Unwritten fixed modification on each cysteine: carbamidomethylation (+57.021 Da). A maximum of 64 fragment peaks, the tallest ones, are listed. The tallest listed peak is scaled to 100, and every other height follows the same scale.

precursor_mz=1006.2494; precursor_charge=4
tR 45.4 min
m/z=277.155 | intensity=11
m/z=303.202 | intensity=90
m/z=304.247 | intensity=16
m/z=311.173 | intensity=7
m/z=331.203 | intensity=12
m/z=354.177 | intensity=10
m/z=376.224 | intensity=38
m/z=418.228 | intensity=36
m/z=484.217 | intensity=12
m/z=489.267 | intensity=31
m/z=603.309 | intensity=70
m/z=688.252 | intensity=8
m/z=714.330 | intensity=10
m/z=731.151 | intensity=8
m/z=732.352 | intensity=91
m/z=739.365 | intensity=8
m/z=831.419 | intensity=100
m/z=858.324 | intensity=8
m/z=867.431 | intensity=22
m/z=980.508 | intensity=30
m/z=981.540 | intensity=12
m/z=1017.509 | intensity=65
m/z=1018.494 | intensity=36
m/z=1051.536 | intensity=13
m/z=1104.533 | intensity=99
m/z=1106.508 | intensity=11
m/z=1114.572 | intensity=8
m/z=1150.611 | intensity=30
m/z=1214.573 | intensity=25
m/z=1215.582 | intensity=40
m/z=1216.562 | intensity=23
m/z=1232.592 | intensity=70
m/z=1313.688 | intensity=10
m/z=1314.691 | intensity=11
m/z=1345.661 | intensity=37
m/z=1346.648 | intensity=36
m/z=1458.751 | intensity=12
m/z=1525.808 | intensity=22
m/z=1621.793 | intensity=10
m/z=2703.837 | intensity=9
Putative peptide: VIYPAGQKQEQLAVTNNDENSTYLIQSWVENADGVK 90%
Formula: C176H273N47O61
Mass error: -0.5 ppm
Bonds covered: 15 of 35
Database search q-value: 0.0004
Precursor neutral mass: 4020.968 Da
Order not fixed by the main ion series: V1-Y3, P4-E10, Q11-V14, T15-T22, G34-K36
Marked peaks:
m/z=277.155 | intensity=11 | id=internal IY
m/z=303.202 | intensity=90 | id=y3
m/z=304.247 | intensity=16 | id=unassigned
m/z=311.173 | intensity=7 | id=unassigned
m/z=331.203 | intensity=12 | id=unassigned
m/z=354.177 | intensity=10 | id=internal PAGQ
m/z=376.224 | intensity=38 | id=b3
m/z=418.228 | intensity=36 | id=y4
m/z=484.217 | intensity=12 | id=unassigned
m/z=489.267 | intensity=31 | id=y5
m/z=603.309 | intensity=70 | id=y6
m/z=688.252 | intensity=8 | id=unassigned
m/z=714.330 | intensity=10 | id=y7-18
m/z=731.151 | intensity=8 | id=unassigned
m/z=732.352 | intensity=91 | id=y7
m/z=739.365 | intensity=8 | id=unassigned
m/z=831.419 | intensity=100 | id=y8
m/z=858.324 | intensity=8 | id=unassigned
m/z=867.431 | intensity=22 | id=unassigned
m/z=980.508 | intensity=30 | id=unassigned
m/z=981.540 | intensity=12 | id=unassigned
m/z=1017.509 | intensity=65 | id=y9
m/z=1018.494 | intensity=36 | id=y18-17^2
m/z=1051.536 | intensity=13 | id=unassigned
m/z=1104.533 | intensity=99 | id=y10
m/z=1106.508 | intensity=11 | id=unassigned
m/z=1114.572 | intensity=8 | id=b10
m/z=1150.611 | intensity=30 | id=unassigned
m/z=1214.573 | intensity=25 | id=y11-18
m/z=1215.582 | intensity=40 | id=y11-17
m/z=1216.562 | intensity=23 | id=unassigned
m/z=1232.592 | intensity=70 | id=y11
m/z=1313.688 | intensity=10 | id=unassigned
m/z=1314.691 | intensity=11 | id=unassigned
m/z=1345.661 | intensity=37 | id=y12
m/z=1346.648 | intensity=36 | id=unassigned
m/z=1458.751 | intensity=12 | id=y13
m/z=1525.808 | intensity=22 | id=b14
m/z=1621.793 | intensity=10 | id=y14
m/z=2703.837 | intensity=9 | id=unassigned

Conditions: The digest was prepared with trypsin. Spectrometer: Q Exactive.